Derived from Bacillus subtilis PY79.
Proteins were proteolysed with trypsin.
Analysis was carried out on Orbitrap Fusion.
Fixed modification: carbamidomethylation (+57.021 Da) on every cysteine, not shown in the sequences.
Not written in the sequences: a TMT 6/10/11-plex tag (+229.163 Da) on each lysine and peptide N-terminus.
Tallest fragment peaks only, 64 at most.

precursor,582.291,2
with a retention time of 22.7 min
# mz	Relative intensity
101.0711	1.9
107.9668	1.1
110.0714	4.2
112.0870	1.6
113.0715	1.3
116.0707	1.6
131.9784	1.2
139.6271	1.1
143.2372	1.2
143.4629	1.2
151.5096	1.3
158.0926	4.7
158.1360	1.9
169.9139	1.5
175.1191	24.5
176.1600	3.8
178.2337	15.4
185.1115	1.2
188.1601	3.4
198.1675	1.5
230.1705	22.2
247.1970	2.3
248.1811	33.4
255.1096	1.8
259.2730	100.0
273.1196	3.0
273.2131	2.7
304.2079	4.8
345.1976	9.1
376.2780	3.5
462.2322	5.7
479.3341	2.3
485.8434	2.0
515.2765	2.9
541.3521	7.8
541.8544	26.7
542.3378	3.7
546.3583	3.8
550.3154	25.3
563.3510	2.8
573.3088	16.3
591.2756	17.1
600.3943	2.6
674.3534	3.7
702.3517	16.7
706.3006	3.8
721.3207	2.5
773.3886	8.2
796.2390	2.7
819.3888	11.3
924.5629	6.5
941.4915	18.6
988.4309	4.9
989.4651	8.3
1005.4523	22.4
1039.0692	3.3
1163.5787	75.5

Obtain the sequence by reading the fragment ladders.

Since the precursor at m/z 582.291 has charge 2+, its neutral mass is 1162.567 Da.

y ions read from the C-terminal end; the starting point is water plus a proton (19.018):
y1 175.1191: +156.1013 = R
y 462.2322: +287.1131 = a gap that may be T + W (this step gives no order)
y 591.2756: +129.0434 = E
y 706.3006: +115.0250 = D
y 819.3888: +113.0882 = L/I
From the final y ion to the full peptide (MH+): 344.19 = D with the terminal +229.16

The b ions, taken from the N-terminus, build up from a proton (1.007):
b1 345.1976: +344.1903 = D with the terminal +229.16
b3 573.3088: +228.1112 = a gap that may be D + L/I, or E + V, or M + P (this step gives no order)
b4 702.3517: +129.0429 = E
b5 773.3886: +71.0369 = A
b7 989.4651: +216.0765 = a gap that may be D + T, or E + S (this step gives no order)
From the last b ion to the whole peptide (MH+ - H2O): 156.10 = R

Putting the steps together: DLDEA<216.0765>R. This is not a full sequence. I and L are not distinguished.

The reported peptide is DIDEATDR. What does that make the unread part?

TD accounts for the 216.0765 gap (calc. 216.075).
Peptide mass: 1162.567 Da (calculated).

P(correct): 99%
Assigned peaks: 112.0870 (imm(R-NH3)), 158.0926 (y1-NH3), 175.1191 (y1), 230.1705 (whole tag), 273.1196 (y2-NH3), 345.1976 (b1), 462.2322 (y4), 573.3088 (b3), 591.2756 (y5), 674.3534 (a4), 702.3517 (b4), 706.3006 (y6), 773.3886 (b5), 819.3888 (y7), 989.4651 (b7), 1163.5787 (p)